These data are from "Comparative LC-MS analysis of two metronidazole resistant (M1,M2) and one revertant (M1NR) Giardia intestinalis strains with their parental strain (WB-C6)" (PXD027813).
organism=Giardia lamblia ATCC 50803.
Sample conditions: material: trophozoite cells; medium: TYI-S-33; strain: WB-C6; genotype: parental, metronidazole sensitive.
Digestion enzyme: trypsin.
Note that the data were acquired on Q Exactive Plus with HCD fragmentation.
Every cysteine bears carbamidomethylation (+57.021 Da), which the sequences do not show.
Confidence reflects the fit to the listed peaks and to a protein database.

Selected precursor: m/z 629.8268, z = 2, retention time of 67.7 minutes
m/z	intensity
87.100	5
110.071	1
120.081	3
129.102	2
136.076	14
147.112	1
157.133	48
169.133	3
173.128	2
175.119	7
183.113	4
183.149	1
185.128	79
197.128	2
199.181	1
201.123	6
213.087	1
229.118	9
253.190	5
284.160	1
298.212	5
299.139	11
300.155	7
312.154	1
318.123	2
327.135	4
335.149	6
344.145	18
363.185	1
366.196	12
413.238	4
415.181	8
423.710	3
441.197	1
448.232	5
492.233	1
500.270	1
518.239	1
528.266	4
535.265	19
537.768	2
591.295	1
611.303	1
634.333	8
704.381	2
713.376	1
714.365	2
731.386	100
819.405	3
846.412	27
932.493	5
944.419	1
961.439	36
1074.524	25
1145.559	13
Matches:
1. IALDDPVSLCR (99%)
Elemental formula: C53H91N15O18S; Share of listed intensity explained: 88%; Bond coverage: 10 of 10; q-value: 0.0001; Species: Giardia intestinalis; Order not shown by the fragments: none
Interpreted peaks:
mz,ion
157.133,a2
169.133,int. PV-CO
173.128,int. SL-CO
175.119,y1
183.113,int. SL-H2O
185.128,b2
197.128,int. PV
201.123,int. SL
213.087,int. DP
229.118,int. LD
284.160,int. PVS
298.212,b3
300.155,int. ALD
312.154,int. DPV
318.123,y2-NH3
335.149,y2
344.145,int. LDD
366.196,y6^2+
413.238,b4
415.181,int. ALDD
423.710,y7^2+
441.197,int. LDDP
448.232,y3
500.270,a5
518.239,y4-NH3
528.266,b5
535.265,y4
537.768,y9^2+
634.333,y5
713.376,y6-H2O
714.365,y6-NH3
731.386,y6
846.412,y7
944.419,y8-NH3
961.439,y8
1074.524,y9
1145.559,y10
Looks chimeric with: YYIDLVESEK, charge 2, m/z 629.81; its peaks: y1 147.112, b2 327.135, y3 363.185, y4 492.233, y5 591.295, y6 704.381, y7 819.405, y8 932.493